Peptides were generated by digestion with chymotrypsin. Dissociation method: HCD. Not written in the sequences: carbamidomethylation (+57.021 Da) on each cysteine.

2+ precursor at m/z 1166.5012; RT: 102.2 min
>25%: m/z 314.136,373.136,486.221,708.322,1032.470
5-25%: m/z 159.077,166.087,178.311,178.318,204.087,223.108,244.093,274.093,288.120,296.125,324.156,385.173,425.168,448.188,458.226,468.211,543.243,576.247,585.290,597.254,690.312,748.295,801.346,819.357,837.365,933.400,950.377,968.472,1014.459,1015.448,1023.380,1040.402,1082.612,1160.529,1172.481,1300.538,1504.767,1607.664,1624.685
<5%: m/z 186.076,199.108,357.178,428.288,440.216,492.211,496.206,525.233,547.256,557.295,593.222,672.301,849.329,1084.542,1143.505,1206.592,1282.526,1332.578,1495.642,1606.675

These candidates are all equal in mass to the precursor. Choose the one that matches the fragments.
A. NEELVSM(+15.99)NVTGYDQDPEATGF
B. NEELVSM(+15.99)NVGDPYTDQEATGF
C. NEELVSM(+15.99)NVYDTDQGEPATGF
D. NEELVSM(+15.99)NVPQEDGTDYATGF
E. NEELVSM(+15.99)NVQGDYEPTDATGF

Answer: E

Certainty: high
Explained peaks:
- int TG, 159.077
- y_1, 166.087
- int PT, 199.108
- y_2, 223.108
- b_2, 244.093
- int TDA, 288.120
- int PTD-H2O, 296.125
- int PTD, 314.136
- y_3, 324.156
- b_3, 373.136
- int PTDA, 385.173
- int VSM(+15.99)N, 448.188
- a_4, 458.226
- b_4-H2O, 468.211
- b_4, 486.221
- y_5-H2O, 492.211
- int PTDATG, 543.243
- a_5, 557.295
- b_5, 585.290
- y_7-H2O, 690.312
- y_7, 708.322
- b_7-H2O, 801.346
- b_7, 819.357
- y_8, 837.365
- b_8, 933.400
- b_9-CH4SO, 968.472
- b_9-H2O, 1014.459
- b_9-NH3, 1015.448
- b_9, 1032.470
- b_10-NH3, 1143.505
- b_10, 1160.529
- y_11, 1172.481
- y_12-H2O, 1282.526
- y_12, 1300.538
- b_12, 1332.578
- b_13, 1495.642
- b_14-H2O, 1606.675
- b_14-NH3, 1607.664
- b_14, 1624.685